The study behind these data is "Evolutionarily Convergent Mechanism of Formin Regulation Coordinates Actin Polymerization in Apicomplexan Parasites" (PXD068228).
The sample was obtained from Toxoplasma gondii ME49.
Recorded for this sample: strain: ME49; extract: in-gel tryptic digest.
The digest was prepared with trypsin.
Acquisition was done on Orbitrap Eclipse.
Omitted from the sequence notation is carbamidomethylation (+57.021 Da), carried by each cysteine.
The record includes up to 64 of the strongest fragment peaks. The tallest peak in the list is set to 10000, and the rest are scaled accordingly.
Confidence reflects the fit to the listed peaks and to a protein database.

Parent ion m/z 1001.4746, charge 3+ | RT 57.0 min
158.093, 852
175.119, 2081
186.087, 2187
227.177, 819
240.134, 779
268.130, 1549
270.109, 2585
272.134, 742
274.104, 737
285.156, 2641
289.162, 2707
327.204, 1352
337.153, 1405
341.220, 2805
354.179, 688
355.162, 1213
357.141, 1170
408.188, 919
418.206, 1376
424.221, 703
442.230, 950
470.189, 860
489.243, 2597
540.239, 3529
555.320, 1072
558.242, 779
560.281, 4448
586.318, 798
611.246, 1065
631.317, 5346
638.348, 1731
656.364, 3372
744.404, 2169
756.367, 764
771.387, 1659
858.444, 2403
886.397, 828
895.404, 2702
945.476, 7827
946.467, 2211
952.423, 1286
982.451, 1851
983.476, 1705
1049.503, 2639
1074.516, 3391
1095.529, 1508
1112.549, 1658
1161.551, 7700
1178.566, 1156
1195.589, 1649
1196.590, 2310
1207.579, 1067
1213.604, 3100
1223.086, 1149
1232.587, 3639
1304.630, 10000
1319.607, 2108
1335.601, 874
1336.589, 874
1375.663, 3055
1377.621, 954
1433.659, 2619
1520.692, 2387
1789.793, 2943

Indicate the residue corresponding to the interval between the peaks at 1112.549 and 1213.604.
The spacing of 101.055 matches threonine (T), whose residue mass is 101.048.

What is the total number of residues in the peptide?
The peptide is 31 residues long.

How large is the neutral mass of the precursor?
The m/z less the proton mass (1.00728), all multiplied by 3, is 3001.402 Da.

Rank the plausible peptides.
QGVSADPTKDLTPGDSGGSASESNLAAAENR
Conf.: confident

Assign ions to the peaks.
- 945.48: y(9)
- 1161.55: y(11)
- 631.32: y(6)
- 560.28: y(5)
- 1232.59: y(12)
- 540.24: b(6)-18
- 1074.52: y(10)
- 656.36: internal PTKDLT
- 1213.60: b(12)
- 1789.79: y(19)
- 289.16: y(2)
- 895.40: y(19)(2+)
- 285.16: b(3)
- 1433.66: y(15)
- 489.24: y(4)
- 270.11: internal PGD
- 858.44: y(8)
- 1520.69: y(16)
- 1196.59: b(12)-17
- 186.09: b(2)
- 744.40: y(7)
- 1319.61: y(13)
- 175.12: y(1)
- 982.45: b(10)-17
- 1112.55: b(11)
- 1195.59: b(12)-18
- 268.13: b(3)-17
- 1095.53: b(11)-17
- 418.21: y(3)
- 327.20: internal PTK
- 355.16: b(4)-17
- 357.14: internal PGDS
- 1223.09: y(25)(2+)
- 442.23: internal DPTK
- 158.09: a(2)
- 886.40: y(19)-18(2+)
- 272.13: y(2)-17
- 274.10: internal SAD
- 354.18: b(4)-18